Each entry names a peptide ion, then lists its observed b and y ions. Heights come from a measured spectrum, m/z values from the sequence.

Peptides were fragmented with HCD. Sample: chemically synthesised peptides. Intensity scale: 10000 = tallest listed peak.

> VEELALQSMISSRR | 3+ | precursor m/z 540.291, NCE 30
<peaks>
175.119, 400 [y1+]
229.118, 2400 [b2+]
358.161, 700 [b3+]
418.724, 300 [y7++]
482.753, 700 [y8++]
539.295, 1400 [y9++]
574.814, 3401 [y10++]
631.356, 3301 [y11++]
695.877, 10000 [y12++]
760.398, 5098 [y13++]
</peaks>

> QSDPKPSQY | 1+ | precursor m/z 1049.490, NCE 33
<peaks>
216.098, 700 [b2+]
310.140, 700 [y2+]
331.125, 500 [b3+]
397.172, 400 [y3+]
428.178, 300 [b4+]
494.225, 8398 [y4+]
622.320, 700 [y5+]
653.325, 300 [b6+]
719.372, 10000 [y6+]
740.357, 300 [b7+]
868.416, 300 [b8+]
</peaks>

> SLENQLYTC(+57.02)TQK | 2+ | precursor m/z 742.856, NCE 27
<peaks>
147.113, 800 [y1+]
201.123, 4299 [b2+]
275.171, 500 [y2+]
330.166, 1500 [b3+]
376.219, 1300 [y3+]
444.209, 1100 [b4+]
521.255, 200 [y8++]
536.250, 2200 [y4+]
572.267, 1600 [b5+]
578.277, 300 [y9++]
637.297, 6401 [y5+]
642.798, 500 [y10++]
685.352, 900 [b6+]
699.340, 200 [y11++]
800.361, 10000 [y6+]
848.415, 300 [b7+]
913.445, 6699 [y7+]
1041.503, 2000 [y8+]
1155.546, 2900 [y9+]
1284.589, 1899 [y10+]
</peaks>

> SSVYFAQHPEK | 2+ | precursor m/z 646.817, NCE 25
<peaks>
147.113, 700 [y1+]
175.071, 1500 [b2+]
274.140, 4299 [b3+]
276.155, 200 [y2+]
373.208, 5298 [y3+]
428.719, 600 [y7++]
437.203, 2300 [b4+]
510.251, 6299 [y8++]
559.785, 5698 [y9++]
584.271, 700 [b5+]
603.301, 1700 [y10++]
638.326, 2700 [y5+]
655.309, 400 [b6+]
709.363, 7002 [y6+]
783.367, 400 [b7+]
856.431, 10000 [y7+]
920.426, 2000 [b8+]
1019.495, 8999 [y8+]
1118.563, 1000 [y9+]
1146.521, 400 [b10+]
</peaks>

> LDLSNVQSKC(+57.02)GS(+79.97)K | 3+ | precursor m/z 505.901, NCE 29
<peaks>
147.113, 1400 [y1+]
229.118, 10000 [b2+]
544.234, 700 [y9++]
587.750, 1300 [y10++]
644.292, 6099 [y11++]
874.349, 700 [y7+]
</peaks>

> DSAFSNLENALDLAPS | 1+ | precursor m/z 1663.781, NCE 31
<peaks>
203.103, 900 [y2+]
274.103, 1700 [b3+]
274.140, 600 [y3+]
421.172, 1500 [b4+]
508.204, 1200 [b5+]
622.247, 1000 [b6+]
735.331, 6499 [b7+]
864.373, 1801 [b8+]
978.416, 900 [b9+]
1049.453, 10000 [b10+]
1162.537, 1000 [b11+]
1277.564, 1300 [b12+]
1390.649, 1100 [b13+]
</peaks>

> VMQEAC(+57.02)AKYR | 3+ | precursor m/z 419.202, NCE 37
<peaks>
175.119, 7202 [y1+]
231.116, 700 [b2+]
269.161, 400 [y4++]
338.182, 5698 [y2+]
349.176, 3000 [y5++]
384.695, 2600 [y6++]
466.277, 5601 [y3+]
513.245, 200 [y8++]
537.314, 8799 [y4+]
697.345, 7100 [y5+]
768.382, 10000 [y6+]
897.425, 5698 [y7+]
1025.483, 800 [y8+]
</peaks>

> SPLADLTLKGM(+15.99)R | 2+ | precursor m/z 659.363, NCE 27
<peaks>
175.119, 1600 [y1+]
185.092, 5400 [b2+]
298.176, 6802 [b3+]
322.154, 300 [y2+]
369.213, 5200 [b4+]
379.176, 5698 [y3+]
417.747, 1100 [y7++]
475.260, 1000 [y8++]
484.240, 5698 [b5+]
507.271, 3999 [y4+]
510.779, 4500 [y9++]
567.321, 4600 [y10++]
597.324, 2800 [b6+]
615.847, 8398 [y11++]
620.355, 3501 [y5+]
698.372, 1700 [b7+]
721.403, 8398 [y6+]
811.456, 1100 [b8+]
834.487, 5200 [y7+]
939.551, 700 [b9+]
949.514, 10000 [y8+]
1020.551, 8799 [y9+]
1133.635, 3601 [y10+]
1143.608, 700 [b11+]
</peaks>

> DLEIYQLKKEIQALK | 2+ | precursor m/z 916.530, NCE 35
<peaks>
147.113, 1300 [y1+]
229.118, 5698 [b2+]
260.197, 1200 [y2+]
331.234, 1300 [y3+]
358.161, 10000 [b3+]
459.293, 900 [y4+]
471.245, 2600 [b4+]
572.377, 800 [y5+]
599.880, 200 [y10++]
630.845, 100 [b10++]
634.308, 700 [b5+]
681.411, 1300 [y11++]
701.419, 900 [y6+]
737.953, 1000 [y12++]
762.367, 400 [b6+]
786.935, 200 [b13++]
802.475, 500 [y13++]
829.514, 1600 [y7+]
843.477, 100 [b14++]
859.017, 300 [y14++]
875.451, 300 [b7+]
957.609, 1500 [y8+]
1070.693, 1300 [y9+]
1131.641, 200 [b9+]
1198.752, 800 [y10+]
1260.683, 200 [b10+]
1361.815, 900 [y11+]
1373.767, 100 [b11+]
</peaks>

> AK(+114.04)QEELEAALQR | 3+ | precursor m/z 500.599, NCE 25
<peaks>
175.119, 700 [y1+]
208.634, 300 [y3++]
244.153, 400 [y4++]
279.672, 800 [y5++]
286.145, 300 [b4++]
303.178, 2300 [y2+]
314.182, 700 [b2+]
344.193, 300 [y6++]
350.667, 1100 [b5++]
400.735, 400 [y7++]
407.209, 900 [b6++]
416.262, 4600 [y3+]
442.241, 600 [b3+]
471.730, 1801 [b7++]
487.299, 6499 [y4+]
507.249, 900 [b8++]
542.767, 300 [b9++]
558.336, 10000 [y5+]
571.283, 1000 [b4+]
593.807, 100 [y10++]
687.378, 5698 [y6+]
700.326, 5098 [b5+]
800.462, 1000 [y7+]
813.410, 2400 [b6+]
942.453, 1100 [b7+]
1013.490, 300 [b8+]
1084.527, 300 [b9+]
</peaks>

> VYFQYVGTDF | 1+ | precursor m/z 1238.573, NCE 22
<peaks>
263.139, 500 [b2+]
410.207, 300 [b3+]
538.266, 3301 [b4+]
701.314, 10000 [y6+]
800.398, 7900 [b6+]
829.373, 1100 [y7+]
857.419, 1500 [b7+]
958.467, 1700 [b8+]
976.441, 900 [y8+]
1073.494, 1700 [b9+]
</peaks>

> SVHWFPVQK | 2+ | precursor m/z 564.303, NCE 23
<peaks>
147.113, 700 [y1+]
187.108, 200 [b2+]
275.171, 500 [y2+]
324.167, 2800 [b3+]
377.687, 400 [b6++]
427.221, 100 [b7++]
471.253, 10000 [y7++]
491.251, 100 [b8++]
510.246, 1200 [b4+]
520.787, 300 [y8++]
618.361, 1801 [y5+]
657.314, 1400 [b5+]
754.367, 100 [b6+]
804.440, 3401 [y6+]
853.436, 800 [b7+]
941.499, 800 [y7+]
981.494, 600 [b8+]
</peaks>

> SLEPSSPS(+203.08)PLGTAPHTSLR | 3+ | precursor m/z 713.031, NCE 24
<peaks>
201.123, 5426 [b2+]
330.166, 3899 [b3+]
575.322, 339 [y11++]
601.283, 847 [b6+]
710.394, 1695 [y6+]
768.904, 2204 [y13++]
812.420, 339 [y14++]
855.936, 339 [y15++]
904.463, 10000 [y16++]
939.501, 509 [y9+]
968.984, 1357 [y17++]
</peaks>